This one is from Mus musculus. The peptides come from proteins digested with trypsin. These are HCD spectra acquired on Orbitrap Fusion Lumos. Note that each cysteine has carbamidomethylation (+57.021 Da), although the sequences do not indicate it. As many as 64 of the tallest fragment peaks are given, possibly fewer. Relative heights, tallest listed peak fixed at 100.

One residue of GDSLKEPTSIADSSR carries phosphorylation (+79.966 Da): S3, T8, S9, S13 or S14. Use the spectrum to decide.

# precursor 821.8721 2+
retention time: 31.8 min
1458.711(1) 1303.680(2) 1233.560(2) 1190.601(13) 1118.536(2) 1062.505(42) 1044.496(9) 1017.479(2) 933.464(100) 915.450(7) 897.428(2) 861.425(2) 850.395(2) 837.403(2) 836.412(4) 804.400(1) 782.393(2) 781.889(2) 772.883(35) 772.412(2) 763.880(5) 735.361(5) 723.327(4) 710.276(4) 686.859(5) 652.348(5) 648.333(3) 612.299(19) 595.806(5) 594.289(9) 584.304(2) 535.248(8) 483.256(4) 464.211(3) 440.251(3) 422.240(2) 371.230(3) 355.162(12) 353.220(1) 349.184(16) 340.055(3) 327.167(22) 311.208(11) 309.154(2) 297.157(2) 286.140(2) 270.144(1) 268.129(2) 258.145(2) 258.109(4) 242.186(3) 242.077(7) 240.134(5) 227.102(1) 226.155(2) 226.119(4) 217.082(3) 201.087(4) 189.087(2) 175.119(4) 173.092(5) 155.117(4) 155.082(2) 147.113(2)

The site turns out to be S3: GDS[Phospho]LKEPTSIADSSR. Fits S3, not T8: y9 at 933.464, y10 at 1062.505 and y11 at 1190.601. Placement on S3 fits y9 at 933.464, y10 at 1062.505 and y11 at 1190.601; placement on S9 does not. The site that agrees with y3 at 349.184, y9 at 933.464 and y10 at 1062.505 is S3 and not S13.

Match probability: 0.99
Fragment annotation:
933.46,y9
1062.51,y10
772.88,precursor-H3PO4++
612.30,b6-H3PO4
349.18,y3
1190.60,y11
355.16,b4-H3PO4
1044.50,y10-H2O
535.25,y5
242.08,b3-H3PO4
915.45,y9-H2O
686.86,y13-H3PO4++
735.36,y7
595.81,y11++
652.35,y12++
240.13,int. KE-H2O
483.26,b5-H3PO4
836.41,y8
175.12,y1
710.28,b6
340.06,b3
648.33,y6
242.19,int. LK
464.21,y4
371.23,int. LKE
1303.68,y12
189.09,int. TS
286.14,int. PTS
897.43,b9-H3PO4
258.15,int. KE
268.13,int. PTS-H2O
227.10,int. EP
353.22,int. LKE-H2O